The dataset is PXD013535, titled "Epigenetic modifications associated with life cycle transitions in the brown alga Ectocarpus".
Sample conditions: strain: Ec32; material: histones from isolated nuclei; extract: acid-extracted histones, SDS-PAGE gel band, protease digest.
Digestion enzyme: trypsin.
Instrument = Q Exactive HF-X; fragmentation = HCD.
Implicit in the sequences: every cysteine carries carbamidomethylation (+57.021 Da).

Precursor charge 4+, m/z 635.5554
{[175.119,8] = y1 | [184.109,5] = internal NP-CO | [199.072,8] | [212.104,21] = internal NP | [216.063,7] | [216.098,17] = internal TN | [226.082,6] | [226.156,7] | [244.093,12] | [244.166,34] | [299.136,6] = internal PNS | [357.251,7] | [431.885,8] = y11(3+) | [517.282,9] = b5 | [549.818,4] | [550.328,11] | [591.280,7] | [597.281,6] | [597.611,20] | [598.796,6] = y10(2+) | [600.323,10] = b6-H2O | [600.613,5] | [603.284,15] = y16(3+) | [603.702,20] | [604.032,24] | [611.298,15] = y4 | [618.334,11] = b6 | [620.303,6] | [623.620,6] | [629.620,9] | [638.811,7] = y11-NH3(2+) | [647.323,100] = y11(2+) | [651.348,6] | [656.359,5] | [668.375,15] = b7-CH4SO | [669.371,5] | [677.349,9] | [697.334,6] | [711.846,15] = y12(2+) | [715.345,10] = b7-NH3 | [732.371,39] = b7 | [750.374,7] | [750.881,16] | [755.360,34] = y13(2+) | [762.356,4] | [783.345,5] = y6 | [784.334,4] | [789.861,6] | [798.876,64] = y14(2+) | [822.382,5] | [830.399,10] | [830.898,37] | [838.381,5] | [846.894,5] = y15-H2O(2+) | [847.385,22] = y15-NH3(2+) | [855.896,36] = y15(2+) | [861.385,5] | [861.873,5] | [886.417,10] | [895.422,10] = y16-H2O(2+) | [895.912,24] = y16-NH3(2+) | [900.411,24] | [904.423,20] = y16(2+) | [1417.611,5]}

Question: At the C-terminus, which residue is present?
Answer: Arginine, R.

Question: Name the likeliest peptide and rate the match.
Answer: KM(+15.99)LGATNPNSSEPGSLRGDYCIR
Conf.: 99%
Other possibilities: none close

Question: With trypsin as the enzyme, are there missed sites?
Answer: The peptide has 2, after K1 and R17.

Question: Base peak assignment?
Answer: m/z 647.323 = y11(2+); the last 11 residues (PGSLRGDYCIR), charge 2+.

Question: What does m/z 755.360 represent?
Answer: m/z 755.360 is due to y13(2+), that is, the last 13 residues (SEPGSLRGDYCIR), charge 2+.

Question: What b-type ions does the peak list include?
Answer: b5, b6 and b7.